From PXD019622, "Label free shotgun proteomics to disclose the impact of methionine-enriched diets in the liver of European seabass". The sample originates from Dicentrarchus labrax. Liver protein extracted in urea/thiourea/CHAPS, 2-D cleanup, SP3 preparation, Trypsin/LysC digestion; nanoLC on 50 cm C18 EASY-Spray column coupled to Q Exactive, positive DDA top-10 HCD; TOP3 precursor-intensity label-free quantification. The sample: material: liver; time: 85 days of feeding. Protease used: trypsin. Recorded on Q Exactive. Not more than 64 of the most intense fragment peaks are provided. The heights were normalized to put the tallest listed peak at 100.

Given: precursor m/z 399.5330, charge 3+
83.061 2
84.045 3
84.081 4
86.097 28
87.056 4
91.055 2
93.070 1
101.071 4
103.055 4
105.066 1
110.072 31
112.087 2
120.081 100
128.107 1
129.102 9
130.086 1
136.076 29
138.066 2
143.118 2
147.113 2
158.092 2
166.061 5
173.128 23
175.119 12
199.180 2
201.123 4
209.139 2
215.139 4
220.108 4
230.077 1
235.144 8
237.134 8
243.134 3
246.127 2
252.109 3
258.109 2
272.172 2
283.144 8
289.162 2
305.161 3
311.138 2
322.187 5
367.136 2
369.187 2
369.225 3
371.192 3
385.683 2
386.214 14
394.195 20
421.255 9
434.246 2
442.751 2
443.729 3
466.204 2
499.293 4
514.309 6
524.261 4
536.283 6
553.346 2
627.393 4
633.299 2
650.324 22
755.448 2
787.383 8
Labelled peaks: 87.056 imm(N) | 110.072 imm(H) | 112.087 imm(R-NH3) | 120.081 imm(F) | 136.076 imm(Y) | 158.092 y1-NH3+ | 175.119 y1+ | 209.139 internal-VH-CO | 230.077 internal-ND | 237.134 internal-VH | 252.109 internal-HN | 283.144 a2+ | 305.161 y2-NH3+ | 311.138 b2+ | 322.187 y2+ | 367.136 internal-HND | 385.683 y6-NH3++ | 394.195 y6++ | 421.255 y3+ | 443.729 y7++ | 466.204 internal-VHND | 536.283 y4+ | 633.299 y5-NH3+ | 650.324 y5+ | 787.383 y6+
Likeliest peptide: FYVHNDVFR [near certain]
Mods: none
Molecular formula: C57H77N15O14
Calculated mass: 1195.5774 Da
Intensity explained: 62%
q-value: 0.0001
Source protein: GTPase activating protein (SH3 domain) binding protein 1 (A0A8C4H8Q6)
Organism: Dicentrarchus labrax